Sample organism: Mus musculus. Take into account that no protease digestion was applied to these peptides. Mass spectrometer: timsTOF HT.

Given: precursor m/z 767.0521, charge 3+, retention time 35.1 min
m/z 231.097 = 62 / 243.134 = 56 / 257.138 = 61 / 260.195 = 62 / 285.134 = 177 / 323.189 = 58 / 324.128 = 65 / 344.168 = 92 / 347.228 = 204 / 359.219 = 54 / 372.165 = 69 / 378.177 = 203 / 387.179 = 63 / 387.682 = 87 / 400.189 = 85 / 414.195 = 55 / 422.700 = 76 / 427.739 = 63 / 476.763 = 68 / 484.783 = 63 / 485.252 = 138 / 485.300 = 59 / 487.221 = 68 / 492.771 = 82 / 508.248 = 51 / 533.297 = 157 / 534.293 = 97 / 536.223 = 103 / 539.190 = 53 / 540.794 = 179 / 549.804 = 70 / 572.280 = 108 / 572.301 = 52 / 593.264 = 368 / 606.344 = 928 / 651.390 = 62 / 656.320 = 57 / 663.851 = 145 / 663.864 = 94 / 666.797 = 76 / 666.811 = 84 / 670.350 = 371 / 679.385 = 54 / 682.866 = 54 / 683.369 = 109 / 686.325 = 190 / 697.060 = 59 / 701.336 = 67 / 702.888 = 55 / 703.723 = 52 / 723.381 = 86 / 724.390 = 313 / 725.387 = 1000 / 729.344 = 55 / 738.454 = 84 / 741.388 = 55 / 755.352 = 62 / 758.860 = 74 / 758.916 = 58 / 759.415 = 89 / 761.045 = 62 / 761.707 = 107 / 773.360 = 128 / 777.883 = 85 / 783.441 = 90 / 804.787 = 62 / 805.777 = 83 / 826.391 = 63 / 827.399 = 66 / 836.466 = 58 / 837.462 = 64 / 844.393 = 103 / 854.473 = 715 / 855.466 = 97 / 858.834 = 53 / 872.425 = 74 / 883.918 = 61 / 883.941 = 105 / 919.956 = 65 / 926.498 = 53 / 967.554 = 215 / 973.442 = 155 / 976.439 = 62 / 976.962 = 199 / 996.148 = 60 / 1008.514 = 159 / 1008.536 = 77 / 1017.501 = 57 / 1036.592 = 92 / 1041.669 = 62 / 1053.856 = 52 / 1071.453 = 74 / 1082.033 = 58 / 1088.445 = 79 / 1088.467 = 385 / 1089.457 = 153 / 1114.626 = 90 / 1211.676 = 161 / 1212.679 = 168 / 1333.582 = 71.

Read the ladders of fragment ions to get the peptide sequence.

The precursor, m/z 767.0521 with charge state 3+, has neutral mass 2298.134 Da.

Starting from water plus a proton (19.018), the y series reads from the C-terminus:
y2 260.195: +241.177 = a gap consistent with K + L/I
y3 347.228: +87.033 = S
y? 533.297: +186.069 = a gap consistent with W, or A + D, or E + G
y? 670.350: +137.053 = H
y? 783.441: +113.091 = L/I
y? 854.473: +71.032 = A
y? 967.554: +113.081 = L/I
y? 1114.626: +147.072 = F
y? 1211.676: +97.050 = P
Taking the last y ion from MH+ leaves 1087.47 = a stretch of undetermined residues

From a start of one proton (1.007), the b ions read from the N-terminal end:
b2 285.134: +284.127 = a gap consistent with F + H
b3 372.165: +87.031 = S
b4 485.252: +113.087 = L/I
b5 572.280: +87.028 = S
b6 686.325: +114.045 = N
b7 773.360: +87.035 = S
b8 844.393: +71.033 = A
b9 973.442: +129.049 = E
b10 1088.467: +115.025 = D

The steps fix [284.127]SLSNSAEDPFLALH[186.069]S[241.177], where a mass stands for residues that they leave open. Any L could be I.

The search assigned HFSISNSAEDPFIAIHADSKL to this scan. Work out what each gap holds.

284.127 Da is HF, whose residues add up to 284.127.
186.069 Da is AD, whose residues add up to 186.064.
241.177 Da is KL, whose residues add up to 241.179.
Total: 2298.128 Da calculated, 2298.134 Da from the precursor.

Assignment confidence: secure, 99%
Ion assignments: y2 +KL (260.195); y3 +S (347.228); y5 +AD (533.297); y6 +H (670.350); y7 +I (783.441); y8 +A (854.473); y8^2+ (427.739); y9 +I (967.554); y10 +F (1114.626); y11 +P (1211.676); y11^2+ (606.344); y12^2+ +D (663.851); b2 +HF (285.134); b3 +S (372.165); b4 +I (485.252); b5 +S (572.280); b6 +N (686.325); b7 +S (773.360); b7^2+ (387.179); b8 +A (844.393); b8^2+ (422.700); b9 +E (973.442); b9^2+ (487.221); b10 +D (1088.467); b11^2+ +P (593.264); b12^2+ +F (666.797); b14^2+ +IA (758.860); b16^2+ +IH (883.918); b18^2+ +AD (976.962); y8-H2O (836.466); y8-NH3 (837.462); b7-H2O (755.352); b7-H2O^2+ (378.177); b8-H2O (826.391); b8-NH3^2+ (414.195); b10-NH3 (1071.453); b10-NH3^2+ (536.223); a2 (257.138); a3 (344.168); p-H2O^3+ (761.045); int. HAD (324.128); b8-H2O iso1 (827.399); y11 iso1 (1212.679)